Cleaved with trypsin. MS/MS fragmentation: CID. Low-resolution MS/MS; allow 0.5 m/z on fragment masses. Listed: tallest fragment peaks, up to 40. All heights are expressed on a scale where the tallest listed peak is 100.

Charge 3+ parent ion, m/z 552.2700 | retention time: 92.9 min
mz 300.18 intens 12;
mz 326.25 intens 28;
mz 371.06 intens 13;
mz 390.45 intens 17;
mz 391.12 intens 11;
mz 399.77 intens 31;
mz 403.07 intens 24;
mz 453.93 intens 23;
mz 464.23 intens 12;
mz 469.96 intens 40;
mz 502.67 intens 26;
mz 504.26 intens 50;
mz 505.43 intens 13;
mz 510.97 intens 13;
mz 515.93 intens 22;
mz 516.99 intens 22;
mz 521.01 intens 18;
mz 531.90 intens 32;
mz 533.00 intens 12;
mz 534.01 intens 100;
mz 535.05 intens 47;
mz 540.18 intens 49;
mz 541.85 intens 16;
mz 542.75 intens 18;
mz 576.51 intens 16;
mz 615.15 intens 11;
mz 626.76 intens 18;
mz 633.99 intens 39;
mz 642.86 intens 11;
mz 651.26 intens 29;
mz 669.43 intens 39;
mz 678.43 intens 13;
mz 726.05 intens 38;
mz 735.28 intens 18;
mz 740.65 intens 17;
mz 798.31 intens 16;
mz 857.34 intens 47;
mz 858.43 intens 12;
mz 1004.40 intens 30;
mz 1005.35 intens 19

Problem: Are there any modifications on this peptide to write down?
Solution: Negative.

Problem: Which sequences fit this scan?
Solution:
* ADLADELEFFTDLR, probability 0.99

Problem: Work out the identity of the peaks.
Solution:
y(3)+	403.07
y(4)+	504.26
y(5)+	651.26
y(5)++	326.25
y(6)+	798.31
y(6)++	399.77
y(7)++	464.23
y(8)++	521.01
y(10)++	642.86
y(11)++	678.43
y(12)++	735.28
b(3)+	300.18
b(4)+	371.06
b(6)+	615.15
b(8)+	857.34
b(9)+	1004.40
b(9)++	502.67
b(11)++	626.76
b(13)++	740.65
y(11)-H2O++	669.43
b(10)++ or y(9)-H2O++	576.51
y(4)+ isotope	505.43
b(8)+ isotope	858.43
b(9)+ isotope	1005.35

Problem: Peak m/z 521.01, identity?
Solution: The annotation at m/z 521.01 is y(8)++, which stands for the last 8 residues (LEFFTDLR), charge 2+.

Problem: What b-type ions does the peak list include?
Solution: b3, b4, b6, b8, b9, b11 and b13.